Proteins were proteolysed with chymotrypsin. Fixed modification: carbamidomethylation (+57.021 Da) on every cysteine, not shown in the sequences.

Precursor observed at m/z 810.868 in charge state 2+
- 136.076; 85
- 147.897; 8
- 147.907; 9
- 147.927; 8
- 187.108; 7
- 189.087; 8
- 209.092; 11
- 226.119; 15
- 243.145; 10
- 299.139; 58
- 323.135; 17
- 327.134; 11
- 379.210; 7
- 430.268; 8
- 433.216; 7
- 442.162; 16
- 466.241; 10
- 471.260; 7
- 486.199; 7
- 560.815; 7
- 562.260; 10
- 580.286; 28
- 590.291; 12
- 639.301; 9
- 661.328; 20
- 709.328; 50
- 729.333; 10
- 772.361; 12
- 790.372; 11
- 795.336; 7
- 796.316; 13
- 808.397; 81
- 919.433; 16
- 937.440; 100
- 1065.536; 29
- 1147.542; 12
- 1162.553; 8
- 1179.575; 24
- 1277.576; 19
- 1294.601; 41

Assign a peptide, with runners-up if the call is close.
YYDNKEVENSGRF
Confidence: 99%
Other contenders: none

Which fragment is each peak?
{"imm Y": 136.076, "int(NK)": 243.145, "a2": 299.139, "b2": 327.134, "y3": 379.210, "b3": 442.162, "y4": 466.241, "int(NKEV)": 471.260, "y5": 580.286, "y10²⁺": 590.291, "y6": 709.328, "y12²⁺": 729.333, "b6-H2O": 795.336, "b6-NH3": 796.316, "y7": 808.397, "y8-H2O": 919.433, "y8": 937.440, "y9": 1065.536, "y10-NH3": 1162.553, "y10": 1179.575, "y11-NH3": 1277.576, "y11": 1294.601}

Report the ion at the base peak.
For m/z 937.440, the assignment is y8: the last 8 residues (EVENSGRF), charge 1+.

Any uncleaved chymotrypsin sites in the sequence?
Yes, 2; the enzyme did not cut after Y1 and Y2.